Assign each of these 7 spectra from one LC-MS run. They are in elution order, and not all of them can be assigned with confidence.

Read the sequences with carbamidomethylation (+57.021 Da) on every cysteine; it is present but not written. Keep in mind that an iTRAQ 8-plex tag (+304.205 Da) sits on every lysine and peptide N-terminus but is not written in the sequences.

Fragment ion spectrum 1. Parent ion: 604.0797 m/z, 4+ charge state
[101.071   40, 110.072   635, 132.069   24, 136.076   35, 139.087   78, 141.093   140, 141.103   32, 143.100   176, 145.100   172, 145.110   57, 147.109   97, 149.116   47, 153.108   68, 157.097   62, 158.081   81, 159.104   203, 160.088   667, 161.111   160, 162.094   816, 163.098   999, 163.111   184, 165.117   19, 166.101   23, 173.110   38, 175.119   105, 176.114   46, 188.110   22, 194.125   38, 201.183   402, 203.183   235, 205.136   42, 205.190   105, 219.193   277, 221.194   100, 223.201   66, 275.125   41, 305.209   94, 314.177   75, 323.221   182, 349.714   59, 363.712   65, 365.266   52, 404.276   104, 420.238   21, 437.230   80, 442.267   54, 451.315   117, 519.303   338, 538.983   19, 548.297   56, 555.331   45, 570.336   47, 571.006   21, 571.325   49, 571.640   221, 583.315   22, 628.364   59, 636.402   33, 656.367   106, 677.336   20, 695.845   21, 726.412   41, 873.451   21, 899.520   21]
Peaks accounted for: no ion series assigned
Assignment: unknown
Neutral mass: 2412.290 Da

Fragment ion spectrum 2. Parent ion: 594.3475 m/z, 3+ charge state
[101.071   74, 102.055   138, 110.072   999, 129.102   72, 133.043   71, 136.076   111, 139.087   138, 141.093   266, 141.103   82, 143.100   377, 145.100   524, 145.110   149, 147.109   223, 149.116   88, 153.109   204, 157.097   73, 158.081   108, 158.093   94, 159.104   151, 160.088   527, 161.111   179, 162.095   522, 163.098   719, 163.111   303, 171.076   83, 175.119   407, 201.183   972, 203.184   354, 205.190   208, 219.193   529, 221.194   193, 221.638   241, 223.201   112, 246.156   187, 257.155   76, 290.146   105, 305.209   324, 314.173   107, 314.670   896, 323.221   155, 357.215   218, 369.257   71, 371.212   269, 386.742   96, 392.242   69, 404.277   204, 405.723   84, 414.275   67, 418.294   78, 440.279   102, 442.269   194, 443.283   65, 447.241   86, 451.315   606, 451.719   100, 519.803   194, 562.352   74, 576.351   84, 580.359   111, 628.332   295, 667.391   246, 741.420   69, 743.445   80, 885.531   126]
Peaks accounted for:
175.119: y1
246.156: y2
743.445: y7
369.257: b1^2+
519.803: b4^2+
576.351: b5^2+
158.093: y1-17
102.055: imm(E)
Assignment: KEGDLIAAQ[+0.9840]AR (weak, 40%)
Neutral mass: 1780.021 Da

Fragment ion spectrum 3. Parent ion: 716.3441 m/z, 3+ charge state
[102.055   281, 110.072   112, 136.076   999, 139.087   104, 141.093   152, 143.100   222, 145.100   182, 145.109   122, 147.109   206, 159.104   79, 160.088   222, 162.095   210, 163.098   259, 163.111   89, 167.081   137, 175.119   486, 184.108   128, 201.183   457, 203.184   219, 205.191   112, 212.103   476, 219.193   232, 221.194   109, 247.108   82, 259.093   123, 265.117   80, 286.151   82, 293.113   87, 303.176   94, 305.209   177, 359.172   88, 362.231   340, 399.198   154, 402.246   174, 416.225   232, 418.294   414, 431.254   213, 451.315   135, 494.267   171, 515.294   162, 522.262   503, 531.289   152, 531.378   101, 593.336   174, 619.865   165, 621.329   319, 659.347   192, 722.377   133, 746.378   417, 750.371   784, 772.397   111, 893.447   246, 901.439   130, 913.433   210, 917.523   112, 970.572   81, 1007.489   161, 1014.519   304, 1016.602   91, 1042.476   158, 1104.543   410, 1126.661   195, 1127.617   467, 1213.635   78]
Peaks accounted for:
175.119: y1
303.176: y2
402.246: y3
531.289: y4
659.347: y5
746.378: y6
893.447: y7
1007.489: y8
1104.543: y9
362.231: b1
522.262: b2
621.329: b3
750.371: b4
913.433: b5
1042.476: b6
286.151: y2-17
494.267: a2
593.336: a3
722.377: a4
184.108: PN-28 internal
212.103: PN internal
265.117: EY-28 internal
293.113: EY internal
359.172: PNF internal
102.055: imm(E)
136.076: imm(Y)
Assignment: GCVEYEPNFSQEVQR picked at isotope +1 (very strong, 99%)
Modified residues: only the fixed ones | Source protein: Glutathione hydrolase 5 proenzyme (GGT5, P36269) | Neutral mass: 2146.010 Da (M+1 peak)

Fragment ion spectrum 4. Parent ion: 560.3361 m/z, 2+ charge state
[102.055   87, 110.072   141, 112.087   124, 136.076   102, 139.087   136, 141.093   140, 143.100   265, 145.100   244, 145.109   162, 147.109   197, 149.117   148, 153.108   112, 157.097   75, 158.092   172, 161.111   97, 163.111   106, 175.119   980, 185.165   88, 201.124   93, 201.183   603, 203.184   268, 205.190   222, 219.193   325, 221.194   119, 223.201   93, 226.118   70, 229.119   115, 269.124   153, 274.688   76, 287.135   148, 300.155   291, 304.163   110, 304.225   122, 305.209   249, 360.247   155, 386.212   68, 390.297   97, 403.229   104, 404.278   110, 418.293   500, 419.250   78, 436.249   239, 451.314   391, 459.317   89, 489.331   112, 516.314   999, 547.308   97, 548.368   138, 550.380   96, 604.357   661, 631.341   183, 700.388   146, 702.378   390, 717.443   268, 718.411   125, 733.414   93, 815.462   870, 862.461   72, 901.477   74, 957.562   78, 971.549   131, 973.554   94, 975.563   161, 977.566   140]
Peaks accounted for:
175.119: y1
304.163: y2
403.229: y3
516.314: y4
631.341: y5
702.378: y6
418.293: b1
489.331: b2
604.357: b3
717.443: b4
158.092: y1-17
287.135: y2-17
390.297: a1
300.155: ADL internal
102.055: imm(E)
112.087: imm(R-17)
Assignment: LADLVER (very strong, 99%)
Modified residues: only the fixed ones | Precursor error: -2.3 ppm | Neutral mass: 1118.658 Da

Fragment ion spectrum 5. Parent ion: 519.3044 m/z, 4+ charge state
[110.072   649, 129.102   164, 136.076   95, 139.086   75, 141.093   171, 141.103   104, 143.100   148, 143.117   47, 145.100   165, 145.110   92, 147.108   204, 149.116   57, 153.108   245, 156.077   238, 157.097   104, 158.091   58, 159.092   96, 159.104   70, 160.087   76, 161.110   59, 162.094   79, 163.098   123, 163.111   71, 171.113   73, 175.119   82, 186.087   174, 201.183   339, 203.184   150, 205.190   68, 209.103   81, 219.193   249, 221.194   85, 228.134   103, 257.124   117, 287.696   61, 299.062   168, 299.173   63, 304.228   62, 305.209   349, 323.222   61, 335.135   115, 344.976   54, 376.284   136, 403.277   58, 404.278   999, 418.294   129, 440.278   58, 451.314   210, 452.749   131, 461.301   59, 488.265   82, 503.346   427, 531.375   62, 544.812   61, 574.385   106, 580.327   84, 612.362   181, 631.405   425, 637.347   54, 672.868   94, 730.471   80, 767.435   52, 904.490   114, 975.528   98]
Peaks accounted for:
335.135: y2
767.435: y3
904.490: y4
452.749: y4^2+
975.528: y5
488.265: y5^2+
544.812: y6^2+
580.327: y7^2+
637.347: y8^2+
672.868: y9^2+
404.278: b1
503.346: b2
574.385: b3
631.405: b4
730.471: b5
376.284: a1
129.102: GV-28 internal
143.117: VA-28 internal
157.097: GV internal
158.091: AN-28 internal
171.113: VA internal
186.087: AN internal
209.103: AH internal
228.134: VAG internal
257.124: ANA internal
110.072: imm(H)
136.076: imm(Y)
305.209: whole tag
Assignment: VVAGVANALAHKYH[+15.9949] (very weak, 25%) / VVAGVANALAH[+15.9949]KYH (very weak, 15%)
The fragments leave the site open.
Neutral mass: 2073.188 Da

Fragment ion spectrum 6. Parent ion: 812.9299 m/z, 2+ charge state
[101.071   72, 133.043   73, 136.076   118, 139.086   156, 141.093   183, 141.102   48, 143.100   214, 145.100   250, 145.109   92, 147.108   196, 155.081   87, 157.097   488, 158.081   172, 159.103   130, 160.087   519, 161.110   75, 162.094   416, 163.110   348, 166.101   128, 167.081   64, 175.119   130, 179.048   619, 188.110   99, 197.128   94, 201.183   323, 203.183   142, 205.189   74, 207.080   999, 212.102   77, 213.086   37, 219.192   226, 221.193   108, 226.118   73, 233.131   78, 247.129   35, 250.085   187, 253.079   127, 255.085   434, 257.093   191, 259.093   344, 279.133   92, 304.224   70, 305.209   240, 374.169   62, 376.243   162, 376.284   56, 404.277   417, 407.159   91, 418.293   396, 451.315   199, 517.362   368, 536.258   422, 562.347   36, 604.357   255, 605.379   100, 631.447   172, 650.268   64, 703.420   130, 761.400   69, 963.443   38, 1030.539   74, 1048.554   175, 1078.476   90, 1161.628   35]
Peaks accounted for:
179.048: y1
250.085: y2
376.243: b1
604.357: b3
703.420: b4
1048.554: b9
1161.628: b10
1030.539: b9-18
133.043: imm(C(cam))
305.209: whole tag
Assignment: ALDVGSGSGILTAC (weak, 60%)
Neutral mass: 1623.845 Da

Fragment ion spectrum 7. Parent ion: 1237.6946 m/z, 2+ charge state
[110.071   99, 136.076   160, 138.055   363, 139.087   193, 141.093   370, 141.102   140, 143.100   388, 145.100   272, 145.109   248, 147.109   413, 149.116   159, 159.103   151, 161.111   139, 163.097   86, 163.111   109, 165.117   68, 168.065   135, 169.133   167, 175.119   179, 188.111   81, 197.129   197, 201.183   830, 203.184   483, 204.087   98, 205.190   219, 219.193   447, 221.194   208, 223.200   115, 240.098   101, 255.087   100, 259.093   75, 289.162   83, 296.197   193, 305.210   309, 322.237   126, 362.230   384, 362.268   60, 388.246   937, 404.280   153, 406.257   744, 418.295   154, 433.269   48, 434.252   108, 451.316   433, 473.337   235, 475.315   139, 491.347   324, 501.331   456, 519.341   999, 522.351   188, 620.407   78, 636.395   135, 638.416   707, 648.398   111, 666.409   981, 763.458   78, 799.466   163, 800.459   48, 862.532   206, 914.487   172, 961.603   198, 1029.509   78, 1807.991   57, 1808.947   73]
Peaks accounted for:
451.316: y1
522.351: y2
636.395: y3
799.466: y4
914.487: y5
1029.509: y6
1807.991: y13
406.257: b1
519.341: b2
666.409: b3
763.458: b4
862.532: b5
961.603: b6
501.331: b2-18
648.398: b3-18
491.347: a2
638.416: a3
296.197: PVV internal
136.076: imm(Y)
305.210: whole tag
Assignment: TLFPVVLEQLDDYNAK picked at isotope +1 (very strong, 98%)
Modified residues: only the fixed ones | Source protein: Laminin subunit alpha-4 (LAMA4, Q16363) | Neutral mass: 2473.375 Da (M+1 peak)

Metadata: The analysed material came from Homo sapiens. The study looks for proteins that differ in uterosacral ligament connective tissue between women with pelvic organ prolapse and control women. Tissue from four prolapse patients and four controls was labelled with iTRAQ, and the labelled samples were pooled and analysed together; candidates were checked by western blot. Experimental condition: material: uterosacral ligament connective tissue. Digestion: trypsin. The spectra were recorded on Q Exactive.